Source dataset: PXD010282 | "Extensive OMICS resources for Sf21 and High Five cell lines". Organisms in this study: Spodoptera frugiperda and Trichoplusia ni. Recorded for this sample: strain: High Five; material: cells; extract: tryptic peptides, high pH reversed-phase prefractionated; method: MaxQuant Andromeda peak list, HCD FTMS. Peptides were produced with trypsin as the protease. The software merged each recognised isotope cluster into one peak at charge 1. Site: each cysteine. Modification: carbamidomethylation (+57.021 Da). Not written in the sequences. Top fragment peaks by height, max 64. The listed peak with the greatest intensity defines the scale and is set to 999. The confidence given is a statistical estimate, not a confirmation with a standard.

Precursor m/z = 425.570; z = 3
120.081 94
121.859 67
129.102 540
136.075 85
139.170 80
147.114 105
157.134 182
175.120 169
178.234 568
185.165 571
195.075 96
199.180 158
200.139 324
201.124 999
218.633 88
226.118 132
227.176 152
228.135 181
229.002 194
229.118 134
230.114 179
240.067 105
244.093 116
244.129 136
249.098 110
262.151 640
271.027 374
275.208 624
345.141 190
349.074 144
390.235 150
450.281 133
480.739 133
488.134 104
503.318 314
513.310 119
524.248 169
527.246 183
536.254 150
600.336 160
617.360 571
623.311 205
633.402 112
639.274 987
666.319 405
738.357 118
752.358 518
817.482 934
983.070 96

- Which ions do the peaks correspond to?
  {"y1+": 147.114, "y2+": 275.208, "y3+": 390.235, "y4+": 503.318, "y5+": 617.360, "y7+": 817.482, "b2+": 230.114, "b3+": 345.141, "y1-H2O+": 129.102, "y5-NH3+": 600.336, "b5-H2O+": 527.246}

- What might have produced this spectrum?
  TQDISLNLDKK (confidence 0.99)

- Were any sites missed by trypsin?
  Number missed: 1, directly after K10.

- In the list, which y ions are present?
  y1, y2, y3, y4, y5 and y7.